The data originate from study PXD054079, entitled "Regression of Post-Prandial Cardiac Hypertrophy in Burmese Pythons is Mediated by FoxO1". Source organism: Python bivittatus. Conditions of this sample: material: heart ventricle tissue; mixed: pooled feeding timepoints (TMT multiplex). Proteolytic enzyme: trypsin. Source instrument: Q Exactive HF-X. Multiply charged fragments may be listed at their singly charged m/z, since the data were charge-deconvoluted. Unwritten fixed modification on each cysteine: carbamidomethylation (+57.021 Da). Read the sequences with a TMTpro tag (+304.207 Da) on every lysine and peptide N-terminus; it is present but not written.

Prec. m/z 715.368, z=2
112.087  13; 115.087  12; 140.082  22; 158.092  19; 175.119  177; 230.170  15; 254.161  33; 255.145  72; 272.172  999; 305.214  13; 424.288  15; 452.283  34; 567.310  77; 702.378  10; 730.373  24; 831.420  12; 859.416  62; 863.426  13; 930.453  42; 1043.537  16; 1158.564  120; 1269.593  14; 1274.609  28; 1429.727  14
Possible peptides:
* FDYEALDPR (99%)
Mods: only the fixed ones | Elemental formula: C59[13C]7H97N13[15N]2O20 | Monoisotopic mass: 1428.7210 Da | Matched intensity: 95% | Bond coverage: 8 of 8 | Protein: Phosphoglucomutase-like protein 5 (PGM5, A0A9F2WHC1) | Location: 433-441 | Protein's organism: Python bivittatus | Residues the ladder does not order: none
Annotation: imm R-NH3 = 112.087, y1-NH3 = 158.092, y1 = 175.119, y2-H2O = 254.161, y2-NH3 = 255.145, y2 = 272.172, tag ion = 305.214, a1 = 424.288, b1 = 452.283, b2 = 567.310, a3 = 702.378, b3 = 730.373, a4 = 831.420, b4 = 859.416, y7 = 863.426, b5 = 930.453, b6 = 1043.537, b7 = 1158.564, precursor = 1429.727